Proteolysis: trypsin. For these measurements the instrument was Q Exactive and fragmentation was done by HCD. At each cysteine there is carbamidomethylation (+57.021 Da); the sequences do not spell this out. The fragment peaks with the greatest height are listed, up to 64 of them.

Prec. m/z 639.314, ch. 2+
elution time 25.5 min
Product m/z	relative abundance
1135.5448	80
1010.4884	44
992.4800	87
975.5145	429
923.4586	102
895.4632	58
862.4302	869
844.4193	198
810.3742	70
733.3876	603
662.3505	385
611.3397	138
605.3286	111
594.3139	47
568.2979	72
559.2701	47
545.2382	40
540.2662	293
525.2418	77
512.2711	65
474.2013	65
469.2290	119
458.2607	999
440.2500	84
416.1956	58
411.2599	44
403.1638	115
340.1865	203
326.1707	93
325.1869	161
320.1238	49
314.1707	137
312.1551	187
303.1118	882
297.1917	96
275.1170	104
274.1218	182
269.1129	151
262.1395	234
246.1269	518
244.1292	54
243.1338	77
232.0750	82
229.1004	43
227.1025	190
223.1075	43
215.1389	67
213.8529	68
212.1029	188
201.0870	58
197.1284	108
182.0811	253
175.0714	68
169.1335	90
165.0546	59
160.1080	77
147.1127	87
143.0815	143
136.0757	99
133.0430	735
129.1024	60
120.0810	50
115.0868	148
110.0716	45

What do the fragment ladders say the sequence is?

The precursor ion at m/z 639.314 carries charge 2+, so its neutral mass is 1276.613 Da.

In the y series, reading runs from the C-terminus and begins at water plus a proton (19.018):
y1 147.1127: +128.0949 = K
y2 262.1395: +115.0268 = D
y4 458.2607: +196.1212 = tentatively P + V, order unknown
y5 605.3286: +147.0679 = F
y6 662.3505: +57.0219 = G
y7 733.3876: +71.0371 = A
y8 862.4302: +129.0426 = E
y9 975.5145: +113.0843 = L/I
y10 1135.5448: +160.0303 = C(+57.02)
What is left from the last y ion to MH+: 142.08 = perhaps A + A

The b ladder begins at 1.007 (a proton) and is read from the N-terminus:
b2 143.0815: +142.0742 = perhaps A + A
b3 303.1118: +160.0303 = C(+57.02)
b4 416.1956: +113.0838 = L/I
b5 545.2382: +129.0426 = E

So far the sequence reads [142.0742]CLEAGF[196.1212]DK, with masses in place of the unread parts. L is written for L/I.

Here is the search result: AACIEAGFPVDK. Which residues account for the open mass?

The gap of 142.0742 is AA, calculated 142.074.
The gap of 196.1212 is PV, calculated 196.121.
Whole peptide: calculated 1276.612 Da, measured 1276.613.

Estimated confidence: 99%
Labelled peaks:
458.2607	y4
303.1118	b3
862.4302	y8
133.0430	immonium C(cam)
733.3876	y7
246.1269	int(CI-CO)
975.5145	y9
662.3505	y6
262.1395	y2
844.4193	y8-H2O
312.1551	int(PVD)
274.1218	int(CI)
115.0868	a2
143.0815	b2
314.1707	int(IEA)
403.1638	int(CIE)
605.3286	y5
197.1284	int(PV)
275.1170	a3
169.1335	int(PV-CO)
147.1127	y1
440.2500	y4-H2O
232.0750	int(AC)
1135.5448	y10
243.1338	int(IE)
215.1389	int(IE-CO)
474.2013	int(ACIE)
129.1024	y1-H2O
416.1956	b4
201.0870	int(EA)
244.1292	y2-H2O
120.0810	immonium F
559.2701	y10-H2O 2+
545.2382	b5